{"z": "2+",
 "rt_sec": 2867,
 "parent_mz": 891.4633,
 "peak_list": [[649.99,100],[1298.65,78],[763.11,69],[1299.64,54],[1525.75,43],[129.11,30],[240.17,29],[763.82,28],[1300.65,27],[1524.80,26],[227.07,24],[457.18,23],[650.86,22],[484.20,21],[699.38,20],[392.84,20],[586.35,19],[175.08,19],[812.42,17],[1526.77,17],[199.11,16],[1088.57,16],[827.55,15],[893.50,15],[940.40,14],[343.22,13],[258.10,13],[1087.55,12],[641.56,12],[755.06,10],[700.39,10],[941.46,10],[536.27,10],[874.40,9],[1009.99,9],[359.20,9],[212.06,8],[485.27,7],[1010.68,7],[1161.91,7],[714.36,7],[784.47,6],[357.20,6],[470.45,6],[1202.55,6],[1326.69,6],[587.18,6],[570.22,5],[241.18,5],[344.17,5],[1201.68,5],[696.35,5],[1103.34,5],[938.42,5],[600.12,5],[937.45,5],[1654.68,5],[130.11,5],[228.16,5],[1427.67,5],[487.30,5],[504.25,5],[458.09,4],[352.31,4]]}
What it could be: {"KEPEPNFQLLENPAR": "near certain"}
Molecular formula: C79H124N22O25
Monoisotopic mass: 1780.9108 Da
Intensity explained: 58%
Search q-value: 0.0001
Observed mass: 1780.912 Da
Residues whose order the peaks leave open: P13-A14
Fragment ions:
y1	175.08
b2-H2O	240.17
b2	258.10
y3	343.22
y4	457.18
y4 iso1	458.09
b4	484.20
b4 iso1	485.27
y5	586.35
y5 iso1	587.18
y11^2+	649.99
y6	699.38
y6 iso1	700.39
y12^2+	714.36
y13^2+	763.11
y7	812.42
y14^2+	827.55
y8	940.40
y8 iso1	941.46
y9	1087.55
y10	1201.68
y11	1298.65
y11 iso1	1299.64
y12	1427.67
y13	1524.80

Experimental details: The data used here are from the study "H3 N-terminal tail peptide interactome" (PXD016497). The sample under study is from Xenopus laevis. The sample: material: egg extract; extract: biotinylated H3.3 N-terminal tail peptide pull-down, streptavidin beads. Peptides were generated by digestion with trypsin. MS/MS on Orbitrap Fusion, fragmentation by HCD. The fragment scans are low resolution (about ±0.5 m/z).